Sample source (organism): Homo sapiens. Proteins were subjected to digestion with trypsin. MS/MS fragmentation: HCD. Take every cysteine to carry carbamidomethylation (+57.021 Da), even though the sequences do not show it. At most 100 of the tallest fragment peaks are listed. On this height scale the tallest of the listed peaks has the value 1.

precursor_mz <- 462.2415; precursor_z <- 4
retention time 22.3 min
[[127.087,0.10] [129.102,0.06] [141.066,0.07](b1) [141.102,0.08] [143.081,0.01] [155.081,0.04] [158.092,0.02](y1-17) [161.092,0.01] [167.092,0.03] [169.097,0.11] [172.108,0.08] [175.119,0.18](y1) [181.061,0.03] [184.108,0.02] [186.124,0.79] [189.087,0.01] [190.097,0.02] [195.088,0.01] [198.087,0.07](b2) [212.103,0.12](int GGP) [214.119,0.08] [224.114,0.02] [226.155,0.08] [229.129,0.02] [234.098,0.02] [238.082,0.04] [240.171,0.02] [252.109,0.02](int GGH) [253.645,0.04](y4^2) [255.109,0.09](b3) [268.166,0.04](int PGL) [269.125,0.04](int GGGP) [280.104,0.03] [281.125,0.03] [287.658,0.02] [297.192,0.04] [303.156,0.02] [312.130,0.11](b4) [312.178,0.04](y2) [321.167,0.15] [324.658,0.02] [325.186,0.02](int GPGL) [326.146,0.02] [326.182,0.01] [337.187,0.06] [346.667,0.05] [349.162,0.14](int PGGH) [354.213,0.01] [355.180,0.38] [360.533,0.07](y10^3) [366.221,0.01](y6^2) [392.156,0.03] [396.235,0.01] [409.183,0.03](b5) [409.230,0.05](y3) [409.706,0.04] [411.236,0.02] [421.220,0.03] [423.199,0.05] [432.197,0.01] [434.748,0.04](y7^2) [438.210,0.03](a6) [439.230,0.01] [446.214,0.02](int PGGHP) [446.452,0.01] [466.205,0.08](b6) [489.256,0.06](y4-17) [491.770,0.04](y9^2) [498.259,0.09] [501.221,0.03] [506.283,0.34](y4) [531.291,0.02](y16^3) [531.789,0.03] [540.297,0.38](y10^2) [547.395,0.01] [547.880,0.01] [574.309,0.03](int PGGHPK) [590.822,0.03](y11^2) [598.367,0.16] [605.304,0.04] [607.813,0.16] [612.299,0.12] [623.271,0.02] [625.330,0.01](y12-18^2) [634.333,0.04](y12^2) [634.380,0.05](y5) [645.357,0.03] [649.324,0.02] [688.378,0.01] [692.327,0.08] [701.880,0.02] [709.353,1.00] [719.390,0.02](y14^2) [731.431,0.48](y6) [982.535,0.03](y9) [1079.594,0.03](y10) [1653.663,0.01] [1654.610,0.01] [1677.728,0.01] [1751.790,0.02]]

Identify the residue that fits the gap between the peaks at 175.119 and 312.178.
The difference is 137.059, which corresponds to histidine (H), residue mass 137.059.

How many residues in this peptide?
Residues: 19.

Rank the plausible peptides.
* (+43.01)-PGGGPGLSTPGGHPKPPHR [99%]

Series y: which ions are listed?
y1, y2, y3, y4, y5, y6, y7, y9, y10, y11, y12, y14 and y16.

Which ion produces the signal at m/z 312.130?
The ion observed at m/z 312.130 is b4. It represents the first 4 residues (PGGG), charge 1+.

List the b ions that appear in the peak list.
b1, b2, b3, b4, b5 and b6.

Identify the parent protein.
Splicing factor, proline- and glutamine-rich (SFPQ, P23246), residues 218 to 236.